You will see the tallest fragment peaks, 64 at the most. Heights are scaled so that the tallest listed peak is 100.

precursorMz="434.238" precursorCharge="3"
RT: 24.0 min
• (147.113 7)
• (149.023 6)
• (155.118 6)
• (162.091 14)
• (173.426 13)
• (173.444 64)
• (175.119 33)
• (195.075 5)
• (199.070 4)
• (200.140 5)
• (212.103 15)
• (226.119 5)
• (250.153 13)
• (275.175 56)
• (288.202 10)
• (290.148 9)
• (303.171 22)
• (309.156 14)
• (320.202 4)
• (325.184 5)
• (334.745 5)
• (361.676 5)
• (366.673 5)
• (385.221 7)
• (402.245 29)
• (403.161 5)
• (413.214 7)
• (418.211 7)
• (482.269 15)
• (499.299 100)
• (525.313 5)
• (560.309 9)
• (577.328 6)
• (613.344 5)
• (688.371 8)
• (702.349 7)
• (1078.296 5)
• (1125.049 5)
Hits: {"[Delta:H(2)C(2)]-YLKEQNPNIR": "85%"}
Modifications: an acetaldehyde adduct on the N-terminus; Calculated monoisotopic mass: 1299.6935 Da; Bond coverage: 7 of 9; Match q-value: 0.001; Taxon: Clostridioides difficile; Precursor neutral mass: 1299.692 Da; Stretches of unproven order: Y1-L2, K3-E4
Peak assignments: y1 (175.119), y2 (288.202), y3 (402.245), y4 (499.299), y4++ (250.153), y5 (613.344), b2 (303.171), b4 (560.309), b5 (688.371), y3-NH3 (385.221), y4-NH3 (482.269), a1 (162.091), a2 (275.175), NP internal (212.103)

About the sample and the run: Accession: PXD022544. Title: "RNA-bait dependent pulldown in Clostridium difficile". Sampled organism(s): Clostridioides difficile 630. Proteins were digested with trypsin. Which instrument and fragmentation? Orbitrap Fusion and HCD.